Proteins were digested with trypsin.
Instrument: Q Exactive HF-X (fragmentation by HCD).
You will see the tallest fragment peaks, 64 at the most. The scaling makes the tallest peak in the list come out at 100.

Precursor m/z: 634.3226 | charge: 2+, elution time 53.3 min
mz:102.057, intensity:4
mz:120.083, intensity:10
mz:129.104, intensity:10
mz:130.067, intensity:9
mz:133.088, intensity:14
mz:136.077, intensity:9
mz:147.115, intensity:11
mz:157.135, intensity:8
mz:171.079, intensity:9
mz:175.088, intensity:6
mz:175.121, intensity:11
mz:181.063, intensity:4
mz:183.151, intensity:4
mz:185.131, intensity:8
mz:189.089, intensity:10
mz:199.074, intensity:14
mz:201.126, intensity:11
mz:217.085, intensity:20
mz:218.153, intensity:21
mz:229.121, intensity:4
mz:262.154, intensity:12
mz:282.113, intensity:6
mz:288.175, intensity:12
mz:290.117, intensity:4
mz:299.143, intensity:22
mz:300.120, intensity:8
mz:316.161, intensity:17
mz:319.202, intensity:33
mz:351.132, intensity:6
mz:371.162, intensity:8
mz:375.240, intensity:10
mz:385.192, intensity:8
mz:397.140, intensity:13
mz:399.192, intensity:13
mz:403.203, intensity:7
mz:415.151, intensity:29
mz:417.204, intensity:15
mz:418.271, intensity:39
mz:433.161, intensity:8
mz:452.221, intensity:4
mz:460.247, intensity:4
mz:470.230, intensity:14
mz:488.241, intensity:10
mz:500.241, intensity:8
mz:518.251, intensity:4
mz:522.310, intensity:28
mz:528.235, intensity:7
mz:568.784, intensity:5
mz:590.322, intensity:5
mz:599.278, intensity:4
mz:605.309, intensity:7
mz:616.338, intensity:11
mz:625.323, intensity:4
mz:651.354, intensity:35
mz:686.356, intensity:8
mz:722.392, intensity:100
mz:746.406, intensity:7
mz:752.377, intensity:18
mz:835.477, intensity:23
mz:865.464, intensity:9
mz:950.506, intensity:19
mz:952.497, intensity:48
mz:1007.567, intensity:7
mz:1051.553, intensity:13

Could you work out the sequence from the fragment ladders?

Precursor at m/z 634.3226 and 2+, hence neutral mass 1266.631 Da.

Series: y; read from: C-terminus; start: water plus a proton (19.018):
y1 175.121: +156.103 = R
y2 262.154: +87.033 = S
y3 375.240: +113.086 = L/I
y4 522.310: +147.070 = F
y5 651.354: +129.044 = E
y6 722.392: +71.038 = A
y7 835.477: +113.085 = L/I
y8 950.506: +115.029 = D
y9 1051.553: +101.047 = T
Gap from the last y ion to MH+: 216.08 = maybe C + L/I, or D + T, or E + S; order not shown

Beginning at a proton (1.007), read the b ions from the N-terminus:
b2 217.085: +216.078 = maybe C + L/I, or D + T, or E + S; order not shown
b4 433.161: +216.076 = maybe C + L/I, or D + T, or E + S; order not shown

Result: [216.078 Da]TDLAEFLSR, incomplete where a mass is shown. I and L are not distinguished.

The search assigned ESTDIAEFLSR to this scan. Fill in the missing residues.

216.078 Da is ES, whose residues add up to 216.075.
The whole peptide comes to 1266.609 Da, against 1266.631 measured.

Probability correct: 0.99
Matched peaks: 175.121 is y1; 262.154 is y2; 375.240 is y3; 522.310 is y4; 651.354 is y5; 722.392 is y6; 835.477 is y7; 950.506 is y8; 1051.553 is y9; 217.085 is b2; 433.161 is b4; 199.074 is b2-H2O; 300.120 is b3-H2O; 415.151 is b4-H2O; 528.235 is b5-H2O; 599.278 is b6-H2O; 102.057 is a1; 189.089 is a2; 157.135 is internal IA-CO; 185.131 is internal IA; 201.126 is internal LS; 229.121 is internal DI; 417.204 is internal STDI; 120.083 is imm F